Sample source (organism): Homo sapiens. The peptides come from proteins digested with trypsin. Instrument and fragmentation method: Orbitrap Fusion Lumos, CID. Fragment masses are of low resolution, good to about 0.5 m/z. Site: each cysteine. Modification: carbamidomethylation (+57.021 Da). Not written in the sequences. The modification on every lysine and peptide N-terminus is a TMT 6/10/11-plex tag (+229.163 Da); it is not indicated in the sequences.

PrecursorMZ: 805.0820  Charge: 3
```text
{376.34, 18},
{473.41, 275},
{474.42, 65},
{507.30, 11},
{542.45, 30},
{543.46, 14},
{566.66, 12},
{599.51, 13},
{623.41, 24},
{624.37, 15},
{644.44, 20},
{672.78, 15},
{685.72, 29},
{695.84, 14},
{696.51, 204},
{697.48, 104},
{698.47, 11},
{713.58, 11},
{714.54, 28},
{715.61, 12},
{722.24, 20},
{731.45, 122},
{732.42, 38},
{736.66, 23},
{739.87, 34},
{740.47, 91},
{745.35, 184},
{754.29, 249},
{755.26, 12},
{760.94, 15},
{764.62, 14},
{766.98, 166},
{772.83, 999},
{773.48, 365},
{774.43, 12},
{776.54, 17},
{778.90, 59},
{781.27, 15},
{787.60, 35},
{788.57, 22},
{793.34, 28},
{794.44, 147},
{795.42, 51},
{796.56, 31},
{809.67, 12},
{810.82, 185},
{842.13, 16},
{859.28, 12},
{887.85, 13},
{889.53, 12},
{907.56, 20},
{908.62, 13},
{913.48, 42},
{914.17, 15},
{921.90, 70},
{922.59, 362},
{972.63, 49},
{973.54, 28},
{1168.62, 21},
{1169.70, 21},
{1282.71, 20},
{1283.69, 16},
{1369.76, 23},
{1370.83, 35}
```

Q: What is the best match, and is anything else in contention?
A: QNTASPGSPVNSHLPGS(+79.97)PK [98%]

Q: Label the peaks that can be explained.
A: 772.83: prec-H3PO4^3+; 473.41: y2; 754.29: b13^2+; 696.51: y5-H3PO4; 810.82: b14^2+; 745.35: b13-H2O^2+ or b13-NH3^2+; 794.44: y5; 731.45: b5; 921.90: b17-H3PO4^2+; 474.42: y2 isotope; 795.42: y5 isotope; 972.63: b8; 732.42: b5 isotope; 542.45: y3-H3PO4; 973.54: b8 isotope; 1369.76: b12; 1168.62: b10; 907.56: y6; 1282.71: b11; 1283.69: b11 isotope; 543.46: y3-H3PO4 isotope; 908.62: y6 isotope

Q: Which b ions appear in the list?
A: b5, b8, b10, b11, b12, b13 and b14.

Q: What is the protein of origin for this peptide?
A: PH and SEC7 domain-containing protein 4 (PSD4, Q8NDX1), residues 127 to 145.

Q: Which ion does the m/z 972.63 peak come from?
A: Peak m/z 972.63 -> b8: the first 8 residues (QNTASPGS), charge 1+.